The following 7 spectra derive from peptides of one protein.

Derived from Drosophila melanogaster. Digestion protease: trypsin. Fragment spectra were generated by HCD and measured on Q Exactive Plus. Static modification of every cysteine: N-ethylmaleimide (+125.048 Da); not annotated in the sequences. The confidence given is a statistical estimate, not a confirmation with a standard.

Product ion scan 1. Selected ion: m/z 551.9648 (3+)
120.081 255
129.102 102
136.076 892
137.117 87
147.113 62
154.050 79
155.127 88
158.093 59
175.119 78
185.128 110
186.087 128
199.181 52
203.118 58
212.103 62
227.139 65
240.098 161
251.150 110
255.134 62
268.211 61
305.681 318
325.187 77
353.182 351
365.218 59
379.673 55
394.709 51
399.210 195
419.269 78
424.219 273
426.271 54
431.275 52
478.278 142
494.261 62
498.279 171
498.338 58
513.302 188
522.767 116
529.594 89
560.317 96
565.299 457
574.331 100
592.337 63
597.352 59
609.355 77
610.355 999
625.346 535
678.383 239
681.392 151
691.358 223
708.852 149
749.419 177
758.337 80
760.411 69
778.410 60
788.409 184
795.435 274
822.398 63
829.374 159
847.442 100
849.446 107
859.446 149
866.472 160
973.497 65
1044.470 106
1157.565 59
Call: HLLNFYANAPSIQR(+10.01)
How sure: secure, 99%
Peak assignments: 120.08 = imm F; 136.08 = imm Y; 158.09 = int AN-CO; 185.13 = y1; 186.09 = int AN; 251.15 = b2; 305.68 = y5 2+; 394.71 = b6 2+; 426.27 = y3; 478.28 = b4; 513.30 = y4; 522.77 = b9 2+; 597.35 = a5; 610.36 = y5; 625.35 = b5; 681.39 = y6; 760.41 = a6; 778.41 = y7-NH3; 788.41 = b6; 795.44 = y7; 849.45 = y8-NH3; 859.45 = b7; 866.47 = y8; 973.50 = b8

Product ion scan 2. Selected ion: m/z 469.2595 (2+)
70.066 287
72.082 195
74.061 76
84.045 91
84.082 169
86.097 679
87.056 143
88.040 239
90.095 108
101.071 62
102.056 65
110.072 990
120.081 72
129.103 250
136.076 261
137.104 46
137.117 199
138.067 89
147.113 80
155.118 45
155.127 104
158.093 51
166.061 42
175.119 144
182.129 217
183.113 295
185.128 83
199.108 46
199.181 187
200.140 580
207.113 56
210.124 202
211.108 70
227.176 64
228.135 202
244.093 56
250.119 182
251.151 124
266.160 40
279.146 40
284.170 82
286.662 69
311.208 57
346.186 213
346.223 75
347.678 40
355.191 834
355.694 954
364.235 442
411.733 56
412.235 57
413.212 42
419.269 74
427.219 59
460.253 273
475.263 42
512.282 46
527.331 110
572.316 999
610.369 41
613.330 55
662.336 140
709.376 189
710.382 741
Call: QVPTVEEK(+8.01)
How sure: secure, 99%
Peak assignments: 70.07 = imm P; 72.08 = imm V; 74.06 = imm T; 84.05 = imm E-H2O; 101.07 = a1; 102.06 = imm E; 137.12 = y1-H2O; 155.13 = y1; 200.14 = a2; 210.12 = b2-H2O; 211.11 = b2-NH3; 228.14 = b2; 266.16 = y2-H2O; 284.17 = y2; 355.69 = y6 2+; 413.21 = y3; 427.22 = int PTVE; 460.25 = parent-H2O 2+; 512.28 = y4; 613.33 = y5; 710.38 = y6

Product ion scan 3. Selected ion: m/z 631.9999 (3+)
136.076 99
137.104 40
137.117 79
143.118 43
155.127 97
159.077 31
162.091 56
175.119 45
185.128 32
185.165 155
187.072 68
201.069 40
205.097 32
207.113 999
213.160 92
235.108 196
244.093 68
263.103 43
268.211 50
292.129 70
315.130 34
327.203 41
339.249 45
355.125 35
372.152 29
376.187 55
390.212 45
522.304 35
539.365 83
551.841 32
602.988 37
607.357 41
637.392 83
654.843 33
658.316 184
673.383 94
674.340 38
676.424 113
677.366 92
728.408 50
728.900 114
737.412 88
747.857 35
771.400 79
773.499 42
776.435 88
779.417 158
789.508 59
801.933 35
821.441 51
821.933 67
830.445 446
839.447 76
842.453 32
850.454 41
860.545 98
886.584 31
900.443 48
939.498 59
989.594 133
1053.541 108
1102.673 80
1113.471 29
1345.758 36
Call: SFGEQDQLEALHSLAIK(+8.01)
How sure: secure, 99%
Peak assignments: 137.12 = y1-H2O; 155.13 = y1; 159.08 = int GE-CO; 185.13 = int AL; 187.07 = int GE; 205.10 = int FG; 207.11 = a2; 235.11 = b2; 244.09 = int QD; 268.21 = y2; 292.13 = b3; 315.13 = int GEQ; 339.25 = y3; 372.15 = int QDQ; 539.37 = y5; 551.84 = y10 2+; 602.99 = y16 3+; 607.36 = y11-NH3 2+; 673.38 = y12 2+; 676.42 = y6; 728.41 = y13-H2O 2+; 728.90 = y13-NH3 2+; 737.41 = y13 2+; 789.51 = y7; 801.93 = y14 2+; 821.44 = y15-H2O 2+; 821.93 = y15-NH3 2+; 830.45 = y15 2+; 860.55 = y8; 989.59 = y9; 1102.67 = y10; 1345.76 = y12

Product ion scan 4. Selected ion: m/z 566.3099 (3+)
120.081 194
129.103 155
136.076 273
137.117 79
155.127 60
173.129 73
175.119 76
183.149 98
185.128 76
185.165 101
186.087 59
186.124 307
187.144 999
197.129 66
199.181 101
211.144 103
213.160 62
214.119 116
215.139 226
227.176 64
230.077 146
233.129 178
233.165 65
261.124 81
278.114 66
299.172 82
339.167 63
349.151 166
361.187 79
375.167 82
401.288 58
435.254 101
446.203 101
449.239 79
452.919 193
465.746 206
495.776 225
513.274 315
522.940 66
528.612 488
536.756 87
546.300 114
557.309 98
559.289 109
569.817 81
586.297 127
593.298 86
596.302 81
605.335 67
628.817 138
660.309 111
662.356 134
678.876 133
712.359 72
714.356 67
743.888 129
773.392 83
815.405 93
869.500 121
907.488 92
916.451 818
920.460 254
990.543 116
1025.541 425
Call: IPYNALPLTQHYTR(+10.01)
How sure: secure, 99%
Peak assignments: 136.08 = imm Y; 183.15 = a2; 185.13 = y1; 211.14 = b2; 299.17 = int NAL; 349.15 = int YNA; 375.17 = int PYN; 446.20 = int PYNA; 449.24 = y3; 513.27 = y8 2+; 528.61 = y13 3+; 559.29 = b5; 569.82 = y9 2+; 586.30 = y4; 605.34 = y10 2+; 662.36 = y11 2+; 714.36 = y5; 743.89 = y12 2+; 815.41 = y6; 1025.54 = y8

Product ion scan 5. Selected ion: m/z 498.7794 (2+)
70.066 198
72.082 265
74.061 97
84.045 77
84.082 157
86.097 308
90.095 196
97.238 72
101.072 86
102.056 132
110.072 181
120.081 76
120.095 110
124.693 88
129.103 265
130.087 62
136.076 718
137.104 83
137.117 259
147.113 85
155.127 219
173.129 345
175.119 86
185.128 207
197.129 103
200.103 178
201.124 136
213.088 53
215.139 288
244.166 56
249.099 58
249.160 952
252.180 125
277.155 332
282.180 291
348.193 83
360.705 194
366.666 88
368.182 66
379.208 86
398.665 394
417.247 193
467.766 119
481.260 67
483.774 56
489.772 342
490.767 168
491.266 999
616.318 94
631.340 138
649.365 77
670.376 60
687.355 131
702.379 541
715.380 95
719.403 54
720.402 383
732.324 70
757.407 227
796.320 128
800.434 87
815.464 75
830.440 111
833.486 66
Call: YLASNR(+10.01)PR(+10.01)
How sure: secure, 98%
Peak assignments: 70.07 = imm P; 86.10 = imm L/I; 136.08 = imm Y; 185.13 = y1; 249.16 = a2; 277.16 = b2; 282.18 = y2; 348.19 = b3; 360.71 = y6 2+; 417.25 = y7 2+; 489.77 = parent-H2O 2+; 649.37 = y5; 715.38 = b6; 720.40 = y6; 833.49 = y7

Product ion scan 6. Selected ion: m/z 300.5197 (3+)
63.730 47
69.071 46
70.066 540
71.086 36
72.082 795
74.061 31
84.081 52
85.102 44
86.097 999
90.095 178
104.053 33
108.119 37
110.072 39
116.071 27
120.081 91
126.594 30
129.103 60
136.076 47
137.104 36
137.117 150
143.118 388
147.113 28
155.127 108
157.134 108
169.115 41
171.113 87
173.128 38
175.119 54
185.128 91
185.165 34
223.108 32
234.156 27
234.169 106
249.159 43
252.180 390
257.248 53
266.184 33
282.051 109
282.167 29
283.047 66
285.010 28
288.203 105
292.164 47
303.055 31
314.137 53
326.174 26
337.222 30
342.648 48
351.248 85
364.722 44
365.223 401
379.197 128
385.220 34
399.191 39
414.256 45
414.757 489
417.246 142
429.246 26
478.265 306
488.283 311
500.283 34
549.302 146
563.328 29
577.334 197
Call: AVR(+10.01)PDVPK(+8.01)
How sure: secure, 98%
Peak assignments: 70.07 = imm P; 72.08 = imm V; 126.59 = y2 2+; 137.12 = y1-H2O; 143.12 = a2; 155.13 = y1; 169.12 = b3 2+; 171.11 = b2; 234.17 = y2-H2O; 252.18 = y2; 266.18 = int VR(+10.01); 282.17 = y5 2+; 337.22 = b3; 351.25 = y3; 365.22 = y6 2+; 379.20 = int R(+10.01)PD; 414.76 = y7 2+; 417.25 = b4-NH3; 478.27 = int VR(+10.01)PD; 549.30 = b5; 563.33 = y5

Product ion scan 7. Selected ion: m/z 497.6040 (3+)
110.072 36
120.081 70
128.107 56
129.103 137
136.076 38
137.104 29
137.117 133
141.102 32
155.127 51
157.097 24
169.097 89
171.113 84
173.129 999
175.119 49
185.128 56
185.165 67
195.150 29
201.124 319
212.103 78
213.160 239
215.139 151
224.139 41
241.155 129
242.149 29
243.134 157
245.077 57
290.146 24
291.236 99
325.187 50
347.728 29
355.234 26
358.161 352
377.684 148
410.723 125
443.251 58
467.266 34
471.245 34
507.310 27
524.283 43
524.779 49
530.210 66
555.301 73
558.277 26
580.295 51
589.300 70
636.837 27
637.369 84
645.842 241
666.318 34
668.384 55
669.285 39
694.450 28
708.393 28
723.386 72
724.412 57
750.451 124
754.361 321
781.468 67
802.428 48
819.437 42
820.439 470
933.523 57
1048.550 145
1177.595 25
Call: TVLEDLPSETDK(+8.01)K(+8.01)
How sure: secure, 99%
Peak assignments: 137.12 = y1-H2O; 155.13 = y1; 173.13 = a2; 185.17 = int VL-CO; 201.12 = b2; 213.16 = int VL; 215.14 = int LE-CO; 243.13 = int LE; 245.08 = int ED; 291.24 = y2; 358.16 = int LED; 410.72 = y7 2+; 443.25 = b4; 467.27 = y8 2+; 471.25 = int LEDL; 507.31 = y4; 524.78 = y9 2+; 530.21 = int PSETD; 558.28 = b5; 580.30 = y10-H2O 2+; 589.30 = y10 2+; 636.84 = y11-H2O 2+; 645.84 = y11 2+; 666.32 = int PSETDK(+8.01); 723.39 = y6; 802.43 = y7-H2O; 820.44 = y7; 933.52 = y8; 1048.55 = y9; 1177.60 = y10

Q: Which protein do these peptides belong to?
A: GH05406p (mRpS30, Q9VXP3).

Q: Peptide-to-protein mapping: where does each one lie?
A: QVPTVEEK (60-67), IPYNALPLTQHYTR (89-102), TVLEDLPSETDKK (103-115), SFGEQDQLEALHSLAIK (329-345), HLLNFYANAPSIQR (436-449), YLASNRPR (480-487), AVRPDVPK (539-546).

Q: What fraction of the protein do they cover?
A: Coverage = 82/557 residues = 15%.